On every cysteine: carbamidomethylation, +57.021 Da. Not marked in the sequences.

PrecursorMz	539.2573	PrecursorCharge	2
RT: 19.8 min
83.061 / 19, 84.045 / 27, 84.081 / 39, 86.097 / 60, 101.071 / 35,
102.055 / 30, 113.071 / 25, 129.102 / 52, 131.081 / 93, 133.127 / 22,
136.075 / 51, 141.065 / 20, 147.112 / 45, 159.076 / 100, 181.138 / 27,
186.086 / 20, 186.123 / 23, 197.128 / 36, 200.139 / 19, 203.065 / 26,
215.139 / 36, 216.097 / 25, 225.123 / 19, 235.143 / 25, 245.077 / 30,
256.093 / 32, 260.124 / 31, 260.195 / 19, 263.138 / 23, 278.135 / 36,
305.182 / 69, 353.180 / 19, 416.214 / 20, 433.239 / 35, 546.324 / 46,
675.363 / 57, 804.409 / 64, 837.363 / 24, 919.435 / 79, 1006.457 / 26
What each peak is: [(84.05, "immonium E-H2O"), (84.08, "immonium K-NH3"), (86.10, "immonium L/I"), (101.07, "immonium Q"), (102.06, "immonium E"), (129.10, "y1-H2O"), (131.08, "a2"), (141.07, "b2-H2O"), (147.11, "y1"), (159.08, "b2"), (186.09, "int. QG"), (203.07, "int. SD"), (245.08, "int. DE"), (256.09, "b3-H2O"), (305.18, "y3"), (416.21, "y4-NH3"), (433.24, "y4"), (546.32, "y5"), (675.36, "y6"), (804.41, "y7"), (919.44, "y8"), (1006.46, "y9")]
First choice: ASDEEIQGTK
P(correct): 99%
Modifications: none
Intensity explained: 68%
Protein: Palladin (PALLD, Q8WX93)
Neutral mass: 1076.500 Da

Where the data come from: The sample analysed here came from Homo sapiens. Experimental condition: strain: HCA2-hTert; material: primary fibroblasts; genotype: ATG5 knockout; treatment: heavy SILAC labeling (13C6 Arg, 13C6 Lys); time: 4 days of labeling; medium: SILAC MEM with 15% dialyzed FBS; setting: confluent quiescent culture; fraction: 1. The experiment used HCD for fragmentation.